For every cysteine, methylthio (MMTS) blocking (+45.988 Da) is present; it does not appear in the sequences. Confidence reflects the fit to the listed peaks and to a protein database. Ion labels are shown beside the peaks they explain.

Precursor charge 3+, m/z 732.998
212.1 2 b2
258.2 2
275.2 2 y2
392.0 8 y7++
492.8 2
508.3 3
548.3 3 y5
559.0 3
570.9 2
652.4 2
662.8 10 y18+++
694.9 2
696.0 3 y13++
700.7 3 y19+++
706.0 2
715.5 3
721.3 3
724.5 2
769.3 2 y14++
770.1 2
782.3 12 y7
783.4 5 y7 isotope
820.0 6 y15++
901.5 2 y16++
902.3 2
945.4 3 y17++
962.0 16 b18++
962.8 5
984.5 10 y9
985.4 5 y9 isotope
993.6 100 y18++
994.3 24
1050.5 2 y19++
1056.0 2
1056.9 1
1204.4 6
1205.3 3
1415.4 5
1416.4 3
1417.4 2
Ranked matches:
* PNPSYTFSYGVSDPHTGDQK, 99%
Chemical formula: C97H137N25O34
Calculated mass: 2195.9760 Da
Explained intensity: 71%
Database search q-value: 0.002
Source protein: Cuticle protein (BEMITA_LOCUS4223, A0A9P0G4C0)
Position in protein: 118-137

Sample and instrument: The sample was prepared from Bemisia tabaci. Recorded for this sample: material: whole adult insects; medium: cotton seedlings. Proteins were digested with trypsin. Instrument of acquisition: LTQ Orbitrap Velos. Low-resolution MS/MS; allow 0.5 m/z on fragment masses.